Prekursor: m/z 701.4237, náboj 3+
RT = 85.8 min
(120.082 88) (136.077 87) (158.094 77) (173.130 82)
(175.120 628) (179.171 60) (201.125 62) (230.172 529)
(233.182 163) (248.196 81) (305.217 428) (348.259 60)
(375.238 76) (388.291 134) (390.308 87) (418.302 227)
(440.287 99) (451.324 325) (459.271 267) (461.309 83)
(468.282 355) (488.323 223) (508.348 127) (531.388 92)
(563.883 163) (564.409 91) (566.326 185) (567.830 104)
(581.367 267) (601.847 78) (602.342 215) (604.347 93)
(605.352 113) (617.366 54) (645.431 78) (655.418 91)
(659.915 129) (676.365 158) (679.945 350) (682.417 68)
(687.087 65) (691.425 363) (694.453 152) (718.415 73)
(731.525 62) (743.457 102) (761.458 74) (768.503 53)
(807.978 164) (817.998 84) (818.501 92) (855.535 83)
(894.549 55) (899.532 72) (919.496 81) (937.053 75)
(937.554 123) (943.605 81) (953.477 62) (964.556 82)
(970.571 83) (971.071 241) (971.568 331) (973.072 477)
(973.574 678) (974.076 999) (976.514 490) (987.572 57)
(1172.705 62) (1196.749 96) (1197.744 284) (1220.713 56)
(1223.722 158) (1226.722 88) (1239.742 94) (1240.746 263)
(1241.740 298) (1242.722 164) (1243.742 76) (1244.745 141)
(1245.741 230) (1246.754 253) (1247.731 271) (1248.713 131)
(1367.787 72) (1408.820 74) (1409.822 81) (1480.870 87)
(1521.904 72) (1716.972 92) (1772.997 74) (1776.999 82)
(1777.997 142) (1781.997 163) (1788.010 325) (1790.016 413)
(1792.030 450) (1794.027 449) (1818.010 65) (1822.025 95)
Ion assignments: {"y1": 175.120, "y3": 375.238, "y4": 488.323, "y5": 617.366, "y6": 718.415, "y8": 919.496, "y9": 976.514, "y10": 1408.820, "y11": 1521.904, "y11 2+": 761.458, "y12 2+": 817.998, "b1": 468.282, "b2": 581.367, "b3": 694.453, "b4 2+": 563.883, "b8 2+": 743.457, "b9 2+": 807.978, "y1-NH3": 158.094, "a1": 440.287, "imm Y": 136.077, "whole tag": 305.217, "y12 2+ iso1": 818.501, "y10 iso1": 1409.822}
Top candidate: (tmtpro)-YILK(tmtpro)GSNTELTVR
Chance of being right: 99%
Elemental formula: C82[13C]14H162N20[15N]4O27
Precursor mass error: +4.8 ppm
Matched intensity: 23%
Bond coverage: 10 of 12
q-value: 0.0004
Protein: Neural cell adhesion molecule 2 (Ncam2, O35136)
Taxon: Mus musculus
Order not shown by the fragments: S6-N7, T11-V12

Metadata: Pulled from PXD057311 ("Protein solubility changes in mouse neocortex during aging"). This sample is of Mus musculus origin. The sample: run type: fraction series; material: neocortex; fraction: basic pH fraction 30. Protease: trypsin. Spectra were recorded on Orbitrap Exploris 480 using HCD fragmentation.